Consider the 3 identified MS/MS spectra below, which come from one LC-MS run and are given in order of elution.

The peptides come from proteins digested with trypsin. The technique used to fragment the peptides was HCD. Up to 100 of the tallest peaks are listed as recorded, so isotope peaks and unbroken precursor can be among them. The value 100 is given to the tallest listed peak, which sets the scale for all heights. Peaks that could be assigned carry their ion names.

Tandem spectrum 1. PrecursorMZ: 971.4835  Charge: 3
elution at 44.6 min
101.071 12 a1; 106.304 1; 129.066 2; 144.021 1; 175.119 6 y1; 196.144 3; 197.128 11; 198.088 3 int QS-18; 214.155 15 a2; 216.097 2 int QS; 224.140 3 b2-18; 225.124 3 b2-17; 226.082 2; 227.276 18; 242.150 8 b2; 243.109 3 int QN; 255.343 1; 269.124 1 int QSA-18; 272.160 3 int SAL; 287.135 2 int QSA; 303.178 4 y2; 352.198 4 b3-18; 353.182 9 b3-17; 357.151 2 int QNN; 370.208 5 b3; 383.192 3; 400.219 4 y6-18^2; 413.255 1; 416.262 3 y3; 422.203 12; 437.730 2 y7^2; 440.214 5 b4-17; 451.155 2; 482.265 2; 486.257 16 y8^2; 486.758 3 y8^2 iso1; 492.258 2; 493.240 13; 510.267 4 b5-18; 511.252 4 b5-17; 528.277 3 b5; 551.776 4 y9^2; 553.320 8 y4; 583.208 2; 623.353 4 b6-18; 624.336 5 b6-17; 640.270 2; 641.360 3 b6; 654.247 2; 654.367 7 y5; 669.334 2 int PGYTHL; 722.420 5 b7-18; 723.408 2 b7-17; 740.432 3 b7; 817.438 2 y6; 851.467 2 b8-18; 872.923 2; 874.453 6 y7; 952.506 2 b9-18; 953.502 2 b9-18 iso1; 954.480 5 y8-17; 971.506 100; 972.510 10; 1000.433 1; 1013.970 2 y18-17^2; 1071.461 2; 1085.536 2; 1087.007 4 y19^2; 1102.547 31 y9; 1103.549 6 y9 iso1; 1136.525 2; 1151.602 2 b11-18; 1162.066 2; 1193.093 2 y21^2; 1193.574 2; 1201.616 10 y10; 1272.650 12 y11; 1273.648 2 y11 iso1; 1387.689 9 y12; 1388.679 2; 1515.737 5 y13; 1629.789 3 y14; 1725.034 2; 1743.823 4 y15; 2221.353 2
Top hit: QLQSALVETAQNNQDAVMPGYTHLQR
Estimated confidence: 99%
Competing matches: none found
PTMs: none; Molecular formula: C123H198N38O42S; Measured neutral mass: 2911.429 Da; Order taken from the database: Q1-L2, S4-A5, E8-Q11

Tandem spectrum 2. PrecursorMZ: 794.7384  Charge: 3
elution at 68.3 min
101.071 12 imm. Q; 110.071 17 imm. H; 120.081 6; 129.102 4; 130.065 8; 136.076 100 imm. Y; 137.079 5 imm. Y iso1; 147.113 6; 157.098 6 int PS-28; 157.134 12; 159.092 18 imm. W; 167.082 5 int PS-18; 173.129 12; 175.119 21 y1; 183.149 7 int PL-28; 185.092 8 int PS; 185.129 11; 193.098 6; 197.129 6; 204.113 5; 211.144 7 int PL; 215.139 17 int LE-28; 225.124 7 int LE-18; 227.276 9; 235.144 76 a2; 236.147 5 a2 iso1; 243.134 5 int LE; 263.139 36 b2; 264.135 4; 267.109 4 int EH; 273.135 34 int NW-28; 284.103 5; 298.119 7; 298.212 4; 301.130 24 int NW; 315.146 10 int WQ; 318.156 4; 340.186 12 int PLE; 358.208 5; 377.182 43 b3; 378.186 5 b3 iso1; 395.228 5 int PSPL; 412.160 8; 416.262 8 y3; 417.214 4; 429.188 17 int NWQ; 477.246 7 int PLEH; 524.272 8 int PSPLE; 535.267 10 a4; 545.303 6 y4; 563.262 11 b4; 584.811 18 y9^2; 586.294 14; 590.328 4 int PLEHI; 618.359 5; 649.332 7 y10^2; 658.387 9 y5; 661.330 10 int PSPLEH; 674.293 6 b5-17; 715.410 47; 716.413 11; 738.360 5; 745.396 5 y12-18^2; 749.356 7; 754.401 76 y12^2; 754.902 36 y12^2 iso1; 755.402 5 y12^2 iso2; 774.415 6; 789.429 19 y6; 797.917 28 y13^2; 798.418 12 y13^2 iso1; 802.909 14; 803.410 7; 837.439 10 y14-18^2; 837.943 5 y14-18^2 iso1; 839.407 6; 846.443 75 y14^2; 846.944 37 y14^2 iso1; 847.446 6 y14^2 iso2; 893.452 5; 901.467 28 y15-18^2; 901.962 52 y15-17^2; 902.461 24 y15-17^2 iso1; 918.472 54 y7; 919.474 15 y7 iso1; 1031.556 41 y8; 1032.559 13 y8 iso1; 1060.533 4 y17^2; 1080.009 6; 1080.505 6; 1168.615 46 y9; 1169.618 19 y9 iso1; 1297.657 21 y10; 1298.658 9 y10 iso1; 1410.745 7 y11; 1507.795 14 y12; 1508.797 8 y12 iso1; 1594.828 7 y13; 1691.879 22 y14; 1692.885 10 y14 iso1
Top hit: YVNWQPSPLEHIEMLEQLR
Estimated confidence: 99%
Competing matches: none found
PTMs: none; Molecular formula: C108H164N28O31S; Measured neutral mass: 2381.193 Da; Order taken from the database: Y1-V2, Q17-L18

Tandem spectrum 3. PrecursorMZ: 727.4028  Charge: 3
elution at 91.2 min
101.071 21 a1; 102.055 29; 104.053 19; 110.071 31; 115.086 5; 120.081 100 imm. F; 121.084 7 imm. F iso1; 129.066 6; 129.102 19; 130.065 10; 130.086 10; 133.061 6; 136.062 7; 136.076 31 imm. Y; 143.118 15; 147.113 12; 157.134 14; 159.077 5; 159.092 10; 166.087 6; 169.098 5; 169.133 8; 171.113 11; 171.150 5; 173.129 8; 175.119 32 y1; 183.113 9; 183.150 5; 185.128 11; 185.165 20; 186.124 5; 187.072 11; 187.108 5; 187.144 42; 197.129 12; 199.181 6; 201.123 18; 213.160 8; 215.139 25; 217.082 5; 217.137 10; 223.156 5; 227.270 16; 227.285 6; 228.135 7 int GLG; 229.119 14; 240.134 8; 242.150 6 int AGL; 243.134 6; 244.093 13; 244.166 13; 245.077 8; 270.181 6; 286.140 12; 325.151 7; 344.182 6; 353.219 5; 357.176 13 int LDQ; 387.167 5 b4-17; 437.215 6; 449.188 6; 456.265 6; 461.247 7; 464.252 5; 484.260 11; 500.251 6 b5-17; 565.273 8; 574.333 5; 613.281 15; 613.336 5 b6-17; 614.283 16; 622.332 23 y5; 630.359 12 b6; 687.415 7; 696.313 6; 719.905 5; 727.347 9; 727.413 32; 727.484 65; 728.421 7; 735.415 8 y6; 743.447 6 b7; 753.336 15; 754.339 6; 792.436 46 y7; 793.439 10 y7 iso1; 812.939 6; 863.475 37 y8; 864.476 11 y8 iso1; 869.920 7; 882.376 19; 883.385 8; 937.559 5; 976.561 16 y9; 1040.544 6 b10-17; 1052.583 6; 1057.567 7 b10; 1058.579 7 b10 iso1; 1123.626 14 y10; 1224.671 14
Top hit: QFAGLLLDQAFLAGLGNYLR
Estimated confidence: 99%
Competing matches: none found
PTMs: none; Molecular formula: C102H158N26O27; Measured neutral mass: 2179.187 Da; Order taken from the database: Q1-L6, D8-A10, G16-L19